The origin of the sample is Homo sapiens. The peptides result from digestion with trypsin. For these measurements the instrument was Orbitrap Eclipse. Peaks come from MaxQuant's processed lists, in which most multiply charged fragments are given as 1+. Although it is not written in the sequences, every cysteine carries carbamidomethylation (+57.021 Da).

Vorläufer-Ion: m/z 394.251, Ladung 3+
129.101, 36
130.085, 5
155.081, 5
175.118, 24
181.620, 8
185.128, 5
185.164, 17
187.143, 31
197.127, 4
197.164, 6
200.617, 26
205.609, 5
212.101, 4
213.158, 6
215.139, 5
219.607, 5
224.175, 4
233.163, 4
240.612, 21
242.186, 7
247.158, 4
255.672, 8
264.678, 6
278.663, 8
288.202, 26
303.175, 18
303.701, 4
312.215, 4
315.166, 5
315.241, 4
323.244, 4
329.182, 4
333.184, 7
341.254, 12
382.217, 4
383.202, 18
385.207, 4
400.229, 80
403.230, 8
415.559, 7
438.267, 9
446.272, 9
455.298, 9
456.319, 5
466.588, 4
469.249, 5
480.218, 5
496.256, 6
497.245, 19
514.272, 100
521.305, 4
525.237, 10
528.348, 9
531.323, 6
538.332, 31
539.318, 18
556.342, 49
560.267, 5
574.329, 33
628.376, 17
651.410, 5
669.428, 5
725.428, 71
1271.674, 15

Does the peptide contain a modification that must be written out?
No modifications to list.

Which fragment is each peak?
y1 175.118, y2 288.202, y3 403.230, y4 531.323, y5 628.376, y6 725.428, b2 215.139, b4 456.319, b2-H2O 197.127, b8-H2O++ 438.267, a2 187.143, a3 315.241

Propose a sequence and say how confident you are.
TLKLPPKDLR
Estimated probability: 0.99